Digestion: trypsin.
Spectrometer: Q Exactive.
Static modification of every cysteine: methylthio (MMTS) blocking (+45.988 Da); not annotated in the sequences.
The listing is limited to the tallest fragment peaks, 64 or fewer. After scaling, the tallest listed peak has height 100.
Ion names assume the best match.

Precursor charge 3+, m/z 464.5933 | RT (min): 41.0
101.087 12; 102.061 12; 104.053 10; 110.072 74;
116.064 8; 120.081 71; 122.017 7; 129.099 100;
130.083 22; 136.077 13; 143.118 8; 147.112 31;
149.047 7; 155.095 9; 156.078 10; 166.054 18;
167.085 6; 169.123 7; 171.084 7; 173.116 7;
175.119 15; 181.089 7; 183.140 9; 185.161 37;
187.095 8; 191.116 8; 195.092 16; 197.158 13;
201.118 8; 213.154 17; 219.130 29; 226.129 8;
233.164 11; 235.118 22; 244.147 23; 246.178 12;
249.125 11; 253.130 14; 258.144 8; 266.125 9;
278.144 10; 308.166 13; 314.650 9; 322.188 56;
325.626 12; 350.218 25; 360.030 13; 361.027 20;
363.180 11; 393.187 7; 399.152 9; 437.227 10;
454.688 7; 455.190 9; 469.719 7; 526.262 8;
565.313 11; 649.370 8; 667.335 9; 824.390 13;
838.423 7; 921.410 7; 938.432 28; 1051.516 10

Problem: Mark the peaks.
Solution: 175.119 -> y1 +R | 322.188 -> y2 +F | 565.313 -> y4 +KD | 824.390 -> y7 +SGD | 938.432 -> y8 +N | 469.719 -> y8++ | 1051.516 -> y9 +I | 526.262 -> y9++ | 921.410 -> y8-NH3 | 120.081 -> immonium F

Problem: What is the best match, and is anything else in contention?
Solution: KLVINSGDKDFR
Conf.: near certain

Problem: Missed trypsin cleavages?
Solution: 2 left uncut: after K1 and K9.

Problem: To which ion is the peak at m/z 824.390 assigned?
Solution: Ion: y7. m/z: 824.390. Corresponds to the last 7 residues (SGDKDFR), charge 1+.